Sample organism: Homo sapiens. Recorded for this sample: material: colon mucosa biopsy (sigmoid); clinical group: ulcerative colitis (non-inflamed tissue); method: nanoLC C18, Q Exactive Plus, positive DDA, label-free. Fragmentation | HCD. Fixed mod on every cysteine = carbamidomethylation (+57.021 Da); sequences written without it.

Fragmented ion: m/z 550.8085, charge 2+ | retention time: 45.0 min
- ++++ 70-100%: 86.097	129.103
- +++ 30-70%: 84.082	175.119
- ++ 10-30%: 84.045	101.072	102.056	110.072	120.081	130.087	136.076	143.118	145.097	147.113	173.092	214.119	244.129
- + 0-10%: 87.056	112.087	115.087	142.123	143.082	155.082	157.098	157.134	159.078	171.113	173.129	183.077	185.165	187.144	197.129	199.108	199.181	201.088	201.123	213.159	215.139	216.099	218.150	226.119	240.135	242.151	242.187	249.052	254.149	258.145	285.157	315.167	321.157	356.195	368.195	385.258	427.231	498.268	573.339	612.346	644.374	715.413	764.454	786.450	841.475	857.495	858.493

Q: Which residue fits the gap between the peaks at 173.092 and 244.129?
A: The gap comes to 71.037. The residue that fits is alanine (A), residue mass 71.037.

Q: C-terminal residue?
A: The residue is lysine (K).

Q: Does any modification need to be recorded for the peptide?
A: Modifications to report: none.

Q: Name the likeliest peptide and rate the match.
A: TAAAAAAAAAAAAK (99%)

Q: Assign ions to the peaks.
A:
  84.082 imm(K-NH3)
  129.103 y1-H2O
  130.087 y1-NH3
  145.097 a2
  147.113 y1
  155.082 b2-H2O
  173.092 b2
  201.123 y2-NH3
  214.119 int AAA
  218.150 y2
  226.119 b3-H2O
  244.129 b3
  285.157 int AAAA
  315.167 b4
  368.195 b5-H2O
  573.339 y7
  644.374 y8
  715.413 y9
  786.450 y10